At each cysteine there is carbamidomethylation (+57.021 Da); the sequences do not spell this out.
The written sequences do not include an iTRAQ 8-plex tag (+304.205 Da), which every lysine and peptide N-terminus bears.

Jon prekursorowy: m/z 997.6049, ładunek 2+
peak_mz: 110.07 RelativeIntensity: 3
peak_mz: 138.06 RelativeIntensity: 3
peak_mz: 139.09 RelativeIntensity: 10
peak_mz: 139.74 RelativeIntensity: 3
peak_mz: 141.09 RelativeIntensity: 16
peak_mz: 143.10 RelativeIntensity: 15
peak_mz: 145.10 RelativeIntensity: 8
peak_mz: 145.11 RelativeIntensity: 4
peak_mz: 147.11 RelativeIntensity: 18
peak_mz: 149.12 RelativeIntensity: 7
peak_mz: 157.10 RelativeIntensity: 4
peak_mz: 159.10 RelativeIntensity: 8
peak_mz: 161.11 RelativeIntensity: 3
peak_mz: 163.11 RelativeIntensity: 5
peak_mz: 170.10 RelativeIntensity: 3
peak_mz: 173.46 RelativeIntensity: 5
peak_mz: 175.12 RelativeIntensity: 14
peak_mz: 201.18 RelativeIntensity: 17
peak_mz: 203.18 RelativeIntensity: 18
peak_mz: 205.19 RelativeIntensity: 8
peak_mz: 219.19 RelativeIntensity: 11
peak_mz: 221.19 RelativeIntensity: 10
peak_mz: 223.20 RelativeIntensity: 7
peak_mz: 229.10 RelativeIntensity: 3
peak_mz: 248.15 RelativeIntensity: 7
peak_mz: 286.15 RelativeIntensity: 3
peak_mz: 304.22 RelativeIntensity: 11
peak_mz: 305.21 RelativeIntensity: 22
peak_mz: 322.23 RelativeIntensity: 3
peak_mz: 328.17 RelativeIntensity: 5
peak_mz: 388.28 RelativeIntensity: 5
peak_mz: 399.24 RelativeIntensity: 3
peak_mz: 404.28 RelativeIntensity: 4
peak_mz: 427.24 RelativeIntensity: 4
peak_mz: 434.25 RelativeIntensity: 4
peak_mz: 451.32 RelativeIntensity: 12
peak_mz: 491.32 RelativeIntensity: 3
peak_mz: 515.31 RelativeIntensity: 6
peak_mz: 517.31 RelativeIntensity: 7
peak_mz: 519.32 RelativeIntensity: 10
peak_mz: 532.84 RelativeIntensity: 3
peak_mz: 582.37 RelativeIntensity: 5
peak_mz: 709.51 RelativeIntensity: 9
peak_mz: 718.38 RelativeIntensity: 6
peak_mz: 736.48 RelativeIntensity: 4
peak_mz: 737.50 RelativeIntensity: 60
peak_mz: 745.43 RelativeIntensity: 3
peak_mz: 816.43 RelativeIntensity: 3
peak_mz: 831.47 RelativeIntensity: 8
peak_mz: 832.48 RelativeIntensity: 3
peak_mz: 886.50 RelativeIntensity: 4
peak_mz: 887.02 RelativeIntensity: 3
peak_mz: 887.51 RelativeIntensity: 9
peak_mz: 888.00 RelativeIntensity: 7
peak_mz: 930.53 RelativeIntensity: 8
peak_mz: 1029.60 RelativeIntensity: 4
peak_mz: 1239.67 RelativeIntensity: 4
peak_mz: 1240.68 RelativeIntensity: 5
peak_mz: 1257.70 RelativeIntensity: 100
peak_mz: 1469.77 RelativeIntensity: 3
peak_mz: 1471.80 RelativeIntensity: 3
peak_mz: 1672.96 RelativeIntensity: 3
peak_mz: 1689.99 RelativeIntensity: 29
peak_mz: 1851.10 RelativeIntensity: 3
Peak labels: 175.12 (y1 +R); 718.38 (y7); 831.47 (y8 +L); 930.53 (y9 +V); 1029.60 (y10 +V); 515.31 (y10++); 1257.70 (y12 +PM); 737.50 (b1 +K); 286.15 (y2-NH3); 399.24 (y3-NH3); 1240.68 (y12-NH3); 709.51 (a1); 328.17 (internal-PMV); 427.24 (internal-PMVV)
Leading candidate: KPMVVLGSSALQR [confident, 99%]
Modified residues: only the fixed ones
Mass error: -0.8 ppm
Backbone bonds with an ion: 6 of 12
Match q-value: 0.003

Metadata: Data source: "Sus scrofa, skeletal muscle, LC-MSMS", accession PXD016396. Species of origin: Sus scrofa domesticus. Peptides were produced with trypsin as the protease. The fragmentation method was HCD, and the measurements were made on Orbitrap Fusion.